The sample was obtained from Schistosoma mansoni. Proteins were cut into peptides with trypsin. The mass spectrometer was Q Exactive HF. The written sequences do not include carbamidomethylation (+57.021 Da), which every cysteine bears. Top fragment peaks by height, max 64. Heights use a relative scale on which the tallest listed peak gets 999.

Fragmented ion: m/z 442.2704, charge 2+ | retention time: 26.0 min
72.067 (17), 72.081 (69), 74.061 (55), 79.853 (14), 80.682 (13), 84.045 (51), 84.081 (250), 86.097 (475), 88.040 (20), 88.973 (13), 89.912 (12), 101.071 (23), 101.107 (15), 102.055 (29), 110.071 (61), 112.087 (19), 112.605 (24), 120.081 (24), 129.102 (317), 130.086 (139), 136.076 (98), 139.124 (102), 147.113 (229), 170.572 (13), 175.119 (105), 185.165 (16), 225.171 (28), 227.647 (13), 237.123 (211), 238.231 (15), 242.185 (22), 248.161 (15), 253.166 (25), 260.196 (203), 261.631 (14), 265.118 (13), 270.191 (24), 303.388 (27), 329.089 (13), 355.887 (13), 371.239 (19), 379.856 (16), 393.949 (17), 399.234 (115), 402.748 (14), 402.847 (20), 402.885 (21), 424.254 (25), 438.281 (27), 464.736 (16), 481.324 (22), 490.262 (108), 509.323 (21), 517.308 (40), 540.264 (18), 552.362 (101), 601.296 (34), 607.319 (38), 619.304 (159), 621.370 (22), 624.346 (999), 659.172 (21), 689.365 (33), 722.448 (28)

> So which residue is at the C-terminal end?
Lysine, K.

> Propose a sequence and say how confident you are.
RLPAADIK, 99%

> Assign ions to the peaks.
84.08 imm. K-NH3 | 86.10 imm. L/I | 88.04 imm. D | 101.11 imm. K | 112.09 imm. R-NH3 | 129.10 y1-H2O | 130.09 y1-NH3 | 147.11 y1 | 242.19 y2-H2O | 253.17 b2-NH3 | 260.20 y2 | 270.19 b2 | 438.28 b4 | 481.32 a5 | 509.32 b5 | 607.32 b6-NH3 | 624.35 b6